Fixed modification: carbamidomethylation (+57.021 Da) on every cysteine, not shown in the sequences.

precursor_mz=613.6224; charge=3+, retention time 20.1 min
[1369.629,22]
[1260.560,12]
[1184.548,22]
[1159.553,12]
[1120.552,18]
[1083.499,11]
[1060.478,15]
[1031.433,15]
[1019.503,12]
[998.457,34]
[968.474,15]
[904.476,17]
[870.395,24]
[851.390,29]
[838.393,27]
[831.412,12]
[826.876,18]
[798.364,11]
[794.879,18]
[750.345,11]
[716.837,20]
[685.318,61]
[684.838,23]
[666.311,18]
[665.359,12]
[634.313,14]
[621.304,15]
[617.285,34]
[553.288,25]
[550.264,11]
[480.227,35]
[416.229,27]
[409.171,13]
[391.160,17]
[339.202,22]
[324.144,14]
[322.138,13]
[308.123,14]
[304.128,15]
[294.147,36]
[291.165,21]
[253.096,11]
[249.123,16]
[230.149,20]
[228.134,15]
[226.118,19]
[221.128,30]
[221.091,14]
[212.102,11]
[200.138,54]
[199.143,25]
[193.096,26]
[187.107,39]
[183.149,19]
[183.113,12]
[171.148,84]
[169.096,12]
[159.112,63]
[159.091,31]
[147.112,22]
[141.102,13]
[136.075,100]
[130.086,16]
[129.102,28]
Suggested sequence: VSGYTFTDHTIHWM[+15.9949]K, probability 0.99
Mods: oxidation on M14; Elemental formula: C84H119N21O24S; Calculated mass: 1837.8458 Da; Error: -0.2 ppm; Matched intensity: 56%; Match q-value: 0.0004; Protein match: Immunoglobulin heavy variable 1-78 (Ighv1-78, A0A0G2JGN3); Organism: Mus musculus; Precursor neutral mass: 1837.845 Da
Explained peaks: 129.102 y1-H2O; 130.086 y1-NH3; 136.075 immonium Y; 147.112 y1; 159.091 immonium W; 159.112 a2; 169.096 b2-H2O; 187.107 b2; 226.118 b3-H2O; 230.149 y2-CH4SO; 294.147 y2; 304.128 int. GYT-H2O; 308.123 int. SGY; 322.138 int. GYT; 409.171 int. SGYT; 416.229 y3-CH4SO; 480.227 y3; 553.288 y4-CH4SO; 617.285 y4; 634.313 y10-CH4SO^2+; 666.311 y10^2+; 684.838 y11-CH4SO^2+; 716.837 y11^2+; 794.879 y13-CH4SO^2+; 798.364 y12^2+; 826.876 y13^2+; 831.412 y6; 838.393 y14-CH4SO^2+; 870.395 y14^2+; 904.476 y7-CH4SO; 968.474 y7; 1019.503 y8-CH4SO; 1083.499 y8; 1120.552 y9-CH4SO; 1184.548 y9

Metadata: This sample is of Mus musculus origin. Recorded for this sample: genotype: wild type; treatment: IgG control pull-down. Enzymatic digestion was performed using trypsin. The spectra come from Q Exactive, and fragmentation was by HCD.